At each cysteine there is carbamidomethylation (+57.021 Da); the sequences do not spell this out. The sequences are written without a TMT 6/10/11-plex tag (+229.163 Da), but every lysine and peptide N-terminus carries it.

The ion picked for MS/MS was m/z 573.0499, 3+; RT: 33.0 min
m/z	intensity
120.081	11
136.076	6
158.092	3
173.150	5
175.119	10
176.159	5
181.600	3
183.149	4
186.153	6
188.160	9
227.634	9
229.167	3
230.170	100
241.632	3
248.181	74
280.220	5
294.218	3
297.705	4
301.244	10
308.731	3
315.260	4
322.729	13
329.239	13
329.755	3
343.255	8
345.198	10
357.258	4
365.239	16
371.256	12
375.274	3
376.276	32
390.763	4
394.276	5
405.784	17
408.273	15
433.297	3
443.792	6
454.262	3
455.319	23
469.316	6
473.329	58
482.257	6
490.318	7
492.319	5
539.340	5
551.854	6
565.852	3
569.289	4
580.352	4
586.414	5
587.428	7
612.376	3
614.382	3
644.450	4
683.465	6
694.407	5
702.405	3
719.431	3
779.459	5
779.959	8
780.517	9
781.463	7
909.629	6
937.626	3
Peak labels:
230.170  whole tag
294.218  b1^2
322.729  b2^2
371.256  b3^2
376.276  y1
390.763  y5^2
455.319  y2-18
469.316  b5^2
473.329  y2
586.414  y3
587.428  b1
644.450  b2
683.465  y4
780.517  y5
909.629  a5
937.626  b5
Candidate: KGPPVPPLPK (0.99)
Modifications: only the fixed ones
Precursor error: +0.5 ppm
Bonds covered: 8 of 9
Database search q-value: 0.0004

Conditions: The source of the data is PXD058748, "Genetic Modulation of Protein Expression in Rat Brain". The specimen is from Rattus norvegicus. Recorded for this sample: material: whole brain. The protein sample was treated with trypsin for digestion. The fragmentation method was HCD, and the measurements were made on Orbitrap Fusion.